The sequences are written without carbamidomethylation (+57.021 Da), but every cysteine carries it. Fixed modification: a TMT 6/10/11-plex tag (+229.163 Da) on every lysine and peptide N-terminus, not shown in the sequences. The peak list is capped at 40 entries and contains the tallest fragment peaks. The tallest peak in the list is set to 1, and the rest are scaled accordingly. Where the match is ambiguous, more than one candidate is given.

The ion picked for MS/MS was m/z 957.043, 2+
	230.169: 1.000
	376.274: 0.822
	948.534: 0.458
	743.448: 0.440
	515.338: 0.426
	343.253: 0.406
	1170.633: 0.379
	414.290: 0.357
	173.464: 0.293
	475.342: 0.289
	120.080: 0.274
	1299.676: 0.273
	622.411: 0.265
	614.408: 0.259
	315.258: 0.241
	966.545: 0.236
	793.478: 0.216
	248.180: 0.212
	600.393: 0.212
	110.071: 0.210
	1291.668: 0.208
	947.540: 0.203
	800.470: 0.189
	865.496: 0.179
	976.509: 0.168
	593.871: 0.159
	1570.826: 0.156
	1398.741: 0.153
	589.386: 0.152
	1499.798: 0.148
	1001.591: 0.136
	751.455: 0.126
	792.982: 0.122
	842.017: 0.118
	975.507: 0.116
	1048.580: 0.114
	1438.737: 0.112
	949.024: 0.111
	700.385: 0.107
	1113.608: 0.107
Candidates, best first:
- LATVEGFTNEFVK | 0.99
Modified residues: only the fixed ones
Intensity explained: 77%
Backbone bonds with an ion: 12 of 12
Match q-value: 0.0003
Stretches of unproven order: none
Assigned peaks: {"y1 +K": 376.274, "y2 +V": 475.342, "y3 +F": 622.411, "y4 +E": 751.455, "y5 +N": 865.496, "y6 +T": 966.545, "y7 +F": 1113.608, "y8 +G": 1170.633, "y9 +E": 1299.676, "y10 +V": 1398.741, "y11 +T": 1499.798, "y12 +A": 1570.826, "b1 +L": 343.253, "b2 +A": 414.290, "b3 +T": 515.338, "b4 +V": 614.408, "b5 +E": 743.448, "b6 +G": 800.470, "b7 +F": 947.540, "b8 +T": 1048.580, "b10 +NE": 1291.668, "b11 +F": 1438.737, "a1": 315.258, "precursor-NH3^2": 948.534, "Imm-F": 120.080, "intact tag": 230.169}

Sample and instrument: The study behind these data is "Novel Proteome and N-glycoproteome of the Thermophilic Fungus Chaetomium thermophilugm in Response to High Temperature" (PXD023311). Source organism: Thermochaetoides thermophila. Conditions of this sample: strain: CGMCC 3.17990; material: mycelium; medium: CCM medium; time: 3 days growth; temperature: 30, 50 and 55 °C mixed in one TMT set; fraction: 8. The digestion used trypsin. Fragmentation: HCD; instrument: Q Exactive Plus.